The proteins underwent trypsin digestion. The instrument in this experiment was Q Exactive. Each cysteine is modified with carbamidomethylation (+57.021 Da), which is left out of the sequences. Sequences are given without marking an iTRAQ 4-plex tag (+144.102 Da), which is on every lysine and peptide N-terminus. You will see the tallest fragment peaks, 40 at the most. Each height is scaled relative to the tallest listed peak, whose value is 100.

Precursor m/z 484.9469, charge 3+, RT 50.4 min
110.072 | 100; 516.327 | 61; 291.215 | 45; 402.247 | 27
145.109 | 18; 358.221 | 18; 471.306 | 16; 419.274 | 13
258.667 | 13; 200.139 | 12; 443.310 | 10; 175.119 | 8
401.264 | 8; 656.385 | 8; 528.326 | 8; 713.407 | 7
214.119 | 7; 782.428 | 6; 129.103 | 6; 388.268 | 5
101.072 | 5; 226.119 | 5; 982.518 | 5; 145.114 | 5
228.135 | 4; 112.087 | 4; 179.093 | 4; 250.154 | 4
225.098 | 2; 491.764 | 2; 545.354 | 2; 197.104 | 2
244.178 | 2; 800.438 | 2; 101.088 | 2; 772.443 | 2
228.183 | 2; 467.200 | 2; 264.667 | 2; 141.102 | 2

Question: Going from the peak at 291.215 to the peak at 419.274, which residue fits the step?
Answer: Difference 128.059, in line with glutamine (Q) (residue mass 128.059).

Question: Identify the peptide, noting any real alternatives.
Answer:
1) VNIGQGSHPQK (very likely)

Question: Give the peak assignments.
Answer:
imm Q	101.072
imm H	110.072
tag ion	145.109
int. SH-CO	197.104
int. NI-CO	200.139
int. SH	225.098
int. PQ	226.119
int. NI	228.135
b1	244.178
y3-NH3²⁺	250.154
y3²⁺	258.667
y1	291.215
b2	358.221
y2-H2O	401.264
y2-NH3	402.247
y2	419.274
a3	443.310
b3	471.306
y8²⁺	491.764
y3	516.327
b4	528.326
b5	656.385
b6	713.407
a7	772.443
b7-H2O	782.428
b7	800.438
y8	982.518